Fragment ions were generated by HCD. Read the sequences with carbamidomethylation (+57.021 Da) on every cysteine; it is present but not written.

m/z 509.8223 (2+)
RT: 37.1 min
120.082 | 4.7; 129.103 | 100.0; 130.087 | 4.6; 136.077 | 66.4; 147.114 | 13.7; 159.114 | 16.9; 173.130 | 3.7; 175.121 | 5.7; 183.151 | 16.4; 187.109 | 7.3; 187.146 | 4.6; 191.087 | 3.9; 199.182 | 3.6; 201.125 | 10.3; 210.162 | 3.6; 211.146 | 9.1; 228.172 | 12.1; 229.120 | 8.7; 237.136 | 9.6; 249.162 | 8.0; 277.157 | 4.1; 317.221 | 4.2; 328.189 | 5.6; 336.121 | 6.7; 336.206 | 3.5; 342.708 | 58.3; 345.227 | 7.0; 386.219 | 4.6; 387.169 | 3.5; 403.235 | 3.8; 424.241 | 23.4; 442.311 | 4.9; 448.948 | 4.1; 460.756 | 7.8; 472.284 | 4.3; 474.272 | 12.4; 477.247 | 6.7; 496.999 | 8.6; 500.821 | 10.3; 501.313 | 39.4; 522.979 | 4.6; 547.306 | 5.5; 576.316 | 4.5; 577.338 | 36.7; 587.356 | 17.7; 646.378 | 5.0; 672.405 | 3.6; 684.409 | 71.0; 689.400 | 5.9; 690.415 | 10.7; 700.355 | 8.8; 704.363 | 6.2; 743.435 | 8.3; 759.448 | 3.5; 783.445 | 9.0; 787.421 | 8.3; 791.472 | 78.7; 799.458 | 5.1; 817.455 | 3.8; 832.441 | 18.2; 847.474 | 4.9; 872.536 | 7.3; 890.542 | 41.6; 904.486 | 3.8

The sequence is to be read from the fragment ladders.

A precursor at m/z 509.8223 with charge 2+ means a neutral mass of 1017.630 Da.

For the y series, read from the C-terminus and start from water plus a proton (19.018):
y1 147.114: +128.096 = K
y3 317.221: +170.107 = tentatively A + V, or G + L/I, order unknown
y5 577.338: +260.117 = tentatively L/I + M(+15.99), or P + Y, order unknown
y6 690.415: +113.077 = L/I
y7 791.472: +101.057 = T
y8 890.542: +99.070 = V
Delta mass, final y ion to intact peptide (MH+): 128.10 = K

b ladder (N-terminus first), start = proton (1.007):
b2 228.172: +227.165 = tentatively K + V, order unknown
b4 442.311: +214.139 = tentatively L/I + T, order unknown
b(n) 759.448: +317.137 = tentatively M + W, order unknown
b(n) 872.536: +113.088 = L/I
Remainder from the last b ion to MH+ minus water: 128.09 = K

The complement of y 317.221 lies 57.02 from b 759.448: G

Reading, N- to C-terminus: KVTL<260.117>GLK (unresolved stretches are given as masses). I and L are not distinguished.

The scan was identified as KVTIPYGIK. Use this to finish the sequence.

The gap of 260.117 is PY, calculated 260.116.
Calculated mass 1017.622 Da; observed 1017.630 Da.

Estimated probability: 99%
Ions assigned: 147.114 -> y1 +K, 317.221 -> y3 +GI, 577.338 -> y5 +PY, 690.415 -> y6 +I, 791.472 -> y7 +T, 890.542 -> y8 +V, 228.172 -> b2 +KV, 442.311 -> b4 +TI, 759.448 -> b7 +PYG, 872.536 -> b8 +I, 129.103 -> y1-18, 130.087 -> y1-17, 210.162 -> b2-18, 211.146 -> b2-17, 684.409 -> b6-18, 342.708 -> b6-18^2, 500.821 -> prec-18^2, 501.313 -> prec-17^2, 173.130 -> VT-28 internal, 201.125 -> VT internal, 136.077 -> imm. Y